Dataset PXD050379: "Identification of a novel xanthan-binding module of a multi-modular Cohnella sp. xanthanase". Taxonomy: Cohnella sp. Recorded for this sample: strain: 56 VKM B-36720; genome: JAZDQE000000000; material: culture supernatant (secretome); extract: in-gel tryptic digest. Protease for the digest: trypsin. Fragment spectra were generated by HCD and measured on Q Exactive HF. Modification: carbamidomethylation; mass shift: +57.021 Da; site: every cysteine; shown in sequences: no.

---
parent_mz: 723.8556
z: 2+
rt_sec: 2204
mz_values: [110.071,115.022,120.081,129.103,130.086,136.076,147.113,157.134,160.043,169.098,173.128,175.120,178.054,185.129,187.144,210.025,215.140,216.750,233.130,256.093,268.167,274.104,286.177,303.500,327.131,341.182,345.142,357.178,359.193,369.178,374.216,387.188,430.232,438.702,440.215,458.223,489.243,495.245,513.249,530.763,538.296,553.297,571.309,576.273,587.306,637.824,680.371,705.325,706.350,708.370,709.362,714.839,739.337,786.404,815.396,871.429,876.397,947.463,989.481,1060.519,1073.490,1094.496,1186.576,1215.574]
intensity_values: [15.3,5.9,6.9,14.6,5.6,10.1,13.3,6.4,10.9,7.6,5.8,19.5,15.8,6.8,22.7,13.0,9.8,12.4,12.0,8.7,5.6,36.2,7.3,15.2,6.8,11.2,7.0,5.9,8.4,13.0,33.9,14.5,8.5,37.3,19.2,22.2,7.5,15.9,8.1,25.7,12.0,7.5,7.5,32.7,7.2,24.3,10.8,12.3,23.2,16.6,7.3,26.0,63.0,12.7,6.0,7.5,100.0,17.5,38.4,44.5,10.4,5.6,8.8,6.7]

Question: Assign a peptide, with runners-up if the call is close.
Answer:
1) GDTIALHYSDAQR - high

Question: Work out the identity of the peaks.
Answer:
- y1, 175.120
- y3, 374.216
- y4, 489.243
- y5, 576.273
- y6, 739.337
- y7, 876.397
- y7 2+, 438.702
- y8, 989.481
- y8 2+, 495.245
- y9, 1060.519
- y9 2+, 530.763
- y10 2+, 587.306
- y11 2+, 637.824
- b3, 274.104
- b4, 387.188
- b5, 458.223
- b6, 571.309
- b7, 708.370
- b8, 871.429
- b10, 1073.490
- b3-H2O, 256.093
- b4-H2O, 369.178
- b5-H2O, 440.215
- b6-H2O, 553.297
- a4, 359.193
- a5, 430.232
- a7, 680.371
- int IA-CO, 157.134
- int IA, 185.129
- int TI-CO, 187.144
- int TI, 215.140
- int TIA-H2O, 268.167
- int TIA, 286.177
- immonium H, 110.071
- immonium Y, 136.076

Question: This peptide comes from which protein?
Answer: acetate--CoA ligase (acsA, A0ABT6TID4, Cohnella hashimotonis), residues 61 to 73.

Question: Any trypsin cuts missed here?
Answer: Missed cleavages: none.